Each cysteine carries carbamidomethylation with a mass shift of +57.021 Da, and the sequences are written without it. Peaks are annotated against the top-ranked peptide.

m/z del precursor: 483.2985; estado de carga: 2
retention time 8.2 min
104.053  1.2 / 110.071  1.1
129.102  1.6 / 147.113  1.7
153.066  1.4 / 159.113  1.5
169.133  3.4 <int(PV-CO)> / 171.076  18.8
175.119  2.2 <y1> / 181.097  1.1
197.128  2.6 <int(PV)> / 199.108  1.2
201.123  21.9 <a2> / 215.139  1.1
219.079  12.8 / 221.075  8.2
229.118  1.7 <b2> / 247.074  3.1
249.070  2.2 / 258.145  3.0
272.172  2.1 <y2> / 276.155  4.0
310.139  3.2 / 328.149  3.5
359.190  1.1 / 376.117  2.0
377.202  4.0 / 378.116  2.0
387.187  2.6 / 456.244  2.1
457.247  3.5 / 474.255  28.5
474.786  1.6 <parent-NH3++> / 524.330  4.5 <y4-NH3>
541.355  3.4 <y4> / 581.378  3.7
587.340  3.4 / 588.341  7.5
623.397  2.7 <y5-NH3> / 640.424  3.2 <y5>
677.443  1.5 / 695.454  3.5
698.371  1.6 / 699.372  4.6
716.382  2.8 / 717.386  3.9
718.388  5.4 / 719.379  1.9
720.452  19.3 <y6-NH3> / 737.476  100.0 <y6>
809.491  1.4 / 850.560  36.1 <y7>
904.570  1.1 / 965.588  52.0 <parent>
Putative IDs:
* DIPVLRPR [0.99]
Modified residues: none
Elemental formula: C43H76N14O11
Calculated monoisotopic mass: 964.5818 Da
Mass error: +0.7 ppm
Intensity explained: 62%
Bonds covered: 6 of 7
Residues whose order the peaks leave open: L5-R6

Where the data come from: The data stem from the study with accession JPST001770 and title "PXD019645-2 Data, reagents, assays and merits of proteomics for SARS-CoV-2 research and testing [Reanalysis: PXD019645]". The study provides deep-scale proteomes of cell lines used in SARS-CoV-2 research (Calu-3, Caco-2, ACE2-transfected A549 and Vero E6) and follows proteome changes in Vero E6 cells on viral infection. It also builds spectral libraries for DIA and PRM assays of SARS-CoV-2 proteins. Proteins were digested with trypsin. Acquisition was done on Orbitrap Fusion Lumos.